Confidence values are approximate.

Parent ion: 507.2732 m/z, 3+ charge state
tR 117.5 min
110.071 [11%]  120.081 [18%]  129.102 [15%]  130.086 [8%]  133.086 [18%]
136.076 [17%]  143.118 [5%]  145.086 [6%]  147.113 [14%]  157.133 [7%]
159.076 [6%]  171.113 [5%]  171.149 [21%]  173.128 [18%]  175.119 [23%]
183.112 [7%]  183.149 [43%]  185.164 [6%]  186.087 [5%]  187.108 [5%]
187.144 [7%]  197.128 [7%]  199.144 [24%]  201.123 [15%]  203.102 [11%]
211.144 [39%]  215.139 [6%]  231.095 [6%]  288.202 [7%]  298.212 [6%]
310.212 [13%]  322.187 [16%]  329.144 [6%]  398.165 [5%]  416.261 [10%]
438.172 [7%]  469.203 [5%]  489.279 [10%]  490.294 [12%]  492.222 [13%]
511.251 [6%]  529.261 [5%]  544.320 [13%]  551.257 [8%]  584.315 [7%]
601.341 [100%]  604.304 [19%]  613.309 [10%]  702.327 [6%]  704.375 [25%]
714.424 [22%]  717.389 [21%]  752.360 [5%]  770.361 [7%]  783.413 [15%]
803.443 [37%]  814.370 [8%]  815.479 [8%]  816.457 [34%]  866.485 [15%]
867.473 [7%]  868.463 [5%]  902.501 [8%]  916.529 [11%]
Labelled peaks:
  175.119 y1 +R
  288.202 y2 +L
  416.261 y3 +Q
  544.320 y4 +Q
  601.341 y5 +G
  714.424 y6 +L
  815.479 y7 +T
  902.501 y8 +S
  201.123 b2 +LS
  584.315 y5-NH3
  183.112 b2-H2O
  529.261 b6-H2O
  173.128 a2
Assignment: LSASSTASTLGQQLR 99%
Modified residues: none | Elemental formula: C62H110N20O24 | Precursor mass error: -1.6 ppm | Intensity explained: 28% | From protein: Ciliary rootlet coiled-coil protein 2 (CROCC2, H7BZ55) | Position in protein: 279-293 | Protein's organism: Homo sapiens | Neutral mass: 1518.798 Da

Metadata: The sample was obtained from Homo sapiens. The proteins were cleaved with trypsin. The fragmentation method was HCD.